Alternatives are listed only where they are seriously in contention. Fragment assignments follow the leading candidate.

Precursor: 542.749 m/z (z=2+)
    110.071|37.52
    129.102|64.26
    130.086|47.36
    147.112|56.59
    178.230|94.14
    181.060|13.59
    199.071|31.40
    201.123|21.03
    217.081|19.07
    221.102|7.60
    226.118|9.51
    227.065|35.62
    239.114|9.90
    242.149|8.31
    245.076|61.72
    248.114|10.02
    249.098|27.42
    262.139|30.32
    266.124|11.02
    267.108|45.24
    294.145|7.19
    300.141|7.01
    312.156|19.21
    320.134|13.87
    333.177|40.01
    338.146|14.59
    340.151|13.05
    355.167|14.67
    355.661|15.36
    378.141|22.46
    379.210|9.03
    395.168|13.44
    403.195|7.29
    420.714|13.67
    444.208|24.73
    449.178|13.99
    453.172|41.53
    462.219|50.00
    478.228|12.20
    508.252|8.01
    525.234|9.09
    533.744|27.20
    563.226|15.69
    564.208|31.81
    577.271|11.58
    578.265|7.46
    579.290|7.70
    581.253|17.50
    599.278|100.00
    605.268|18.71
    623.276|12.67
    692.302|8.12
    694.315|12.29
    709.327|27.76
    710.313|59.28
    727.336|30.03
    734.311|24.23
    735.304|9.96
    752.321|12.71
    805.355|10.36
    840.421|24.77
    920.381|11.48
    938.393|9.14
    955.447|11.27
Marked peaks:
147.112,y(1)
262.139,y(2)
333.177,y(3)
462.219,y(4)
599.278,y(5)
300.141,y(5) 2+
727.336,y(6)
840.421,y(7)
420.714,y(7) 2+
955.447,y(8)
478.228,y(8) 2+
245.076,b(2)
623.276,b(5)
752.321,b(6)
129.102,y(1)-H2O
130.086,y(1)-NH3
444.208,y(4)-H2O
709.327,y(6)-H2O
710.313,y(6)-NH3
355.167,y(6)-H2O 2+
355.661,y(6)-NH3 2+
227.065,b(2)-H2O
340.151,b(3)-H2O
605.268,b(5)-H2O
734.311,b(6)-H2O
920.381,b(8)-H2O
217.081,a(2)
533.744,parent-H2O 2+
239.114,int. HE-CO
242.149,int. IQ
249.098,int. HE-H2O
266.124,int. QH
267.108,int. HE
320.134,int. HEA-H2O
338.146,int. HEA
379.210,int. IQH
395.168,int. QHE
453.172,int. HEAD
508.252,int. IQHE
110.071,Imm-H
Best hit: EDIQHEADK
Match probability: 99%
Chemical formula: C44H69N13O19
Calculated mass: 1083.4833 Da
Explained intensity: 73%
Bond coverage: 8 of 8
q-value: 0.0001

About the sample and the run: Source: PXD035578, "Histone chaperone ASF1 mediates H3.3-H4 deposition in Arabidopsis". This sample is of Arabidopsis thaliana origin. The study asks whether the Arabidopsis histone chaperone ASF1 works with the HIRA (H3.3) or CAF-1 (H3.1) deposition pathway. Immunoprecipitation-mass spectrometry of tagged ASF1A and ASF1B from inflorescences identified interacting proteins, alongside genetic, chromatin and transcriptomic analyses of asf1 mutants. Sample conditions: strain: Col-0; method: IP-MS, 140 min gradient, Orbitrap. enzyme=trypsin. The spectra were recorded with HCD fragmentation.